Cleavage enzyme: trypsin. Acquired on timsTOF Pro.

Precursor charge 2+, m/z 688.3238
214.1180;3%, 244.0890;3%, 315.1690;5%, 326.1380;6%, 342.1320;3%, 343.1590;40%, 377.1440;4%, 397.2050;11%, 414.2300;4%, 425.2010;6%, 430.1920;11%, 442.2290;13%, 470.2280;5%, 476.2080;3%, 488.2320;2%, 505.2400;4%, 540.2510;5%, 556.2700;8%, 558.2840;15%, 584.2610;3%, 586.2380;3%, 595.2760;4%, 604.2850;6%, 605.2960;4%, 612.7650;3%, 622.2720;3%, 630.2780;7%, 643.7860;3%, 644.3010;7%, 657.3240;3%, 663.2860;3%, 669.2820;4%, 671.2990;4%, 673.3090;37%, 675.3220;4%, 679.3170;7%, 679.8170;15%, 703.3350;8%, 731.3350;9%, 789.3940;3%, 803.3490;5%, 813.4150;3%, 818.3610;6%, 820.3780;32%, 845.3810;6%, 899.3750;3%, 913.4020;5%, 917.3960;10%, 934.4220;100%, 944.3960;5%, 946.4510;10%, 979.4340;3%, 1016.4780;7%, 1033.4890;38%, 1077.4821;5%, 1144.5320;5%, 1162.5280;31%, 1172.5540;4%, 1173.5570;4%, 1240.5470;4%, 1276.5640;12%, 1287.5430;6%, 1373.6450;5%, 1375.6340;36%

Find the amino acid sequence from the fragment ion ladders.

The neutral mass is 1374.633 Da for the 2+ precursor at m/z 688.3238.

Beginning at water plus a proton (19.018), read the y ions from the C-terminus:
y ion 430.1920: +411.1742 = residues left unassigned
y ion 558.2840: +128.0920 = K
y ion 673.3090: +115.0250 = D
y ion 820.3780: +147.0690 = F
y ion 934.4220: +114.0440 = N
y ion 1033.4890: +99.0670 = V
y ion 1162.5280: +129.0390 = E
y ion 1276.5640: +114.0360 = N
End of the y ladder to MH+: 99.08 = V

b fragments, read from the N-terminus, starting with one proton (1.007):
b2 214.1180: +213.1107 = a gap (could be G + R, or N + V, in either order)
b3 343.1590: +129.0410 = E
b4 442.2290: +99.0700 = V
b5 556.2700: +114.0410 = N
b6 703.3350: +147.0650 = F
b7 818.3610: +115.0260 = D
b8 946.4510: +128.0900 = K
b10 1172.5540: +226.1030 = a gap (could be E + P, in either order)
From the final b ion to the full peptide (MH+, water subtracted): 185.08 = a gap (could be A + N, or G + Q, in either order)

These singly charged ions give only part of the sequence: VNEVNFDK[gap 226.1030][gap 185.08].

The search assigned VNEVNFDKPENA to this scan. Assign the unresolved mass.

226.1030 Da is PE, whose residues add up to 226.095.
185.08 Da is NA, whose residues add up to 185.080.
Its calculated mass is 1374.642 Da, and the precursor gives 1374.633.

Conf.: 99%
What each peak is: y8 = 934.4220 | b3 = 343.1590 | y9 = 1033.4890 | y6 = 673.3090 | precursor = 1375.6340 | y7 = 820.3780 | y10 = 1162.5280 | y5 = 558.2840 | precursor-NH3 2+ = 679.8170 | b4 = 442.2290 | y11 = 1276.5640 | y4 = 430.1920 | b8 = 946.4510 | y8-NH3 = 917.3960 | b6 = 703.3350 | b5 = 556.2700 | precursor-H2O 2+ = 679.3170 | y11-NH3 2+ = 630.2780 | b4-NH3 = 425.2010 | b7 = 818.3610 | a3 = 315.1690 | y7-NH3 = 803.3490 | y10-H2O = 1144.5320 | a4 = 414.2300 | b10 iso1 = 1173.5570 | b10 = 1172.5540 | internal NFD = 377.1440 | internal NFDK = 505.2400 | internal VNFD = 476.2080 | internal NE = 244.0890 | b2 = 214.1180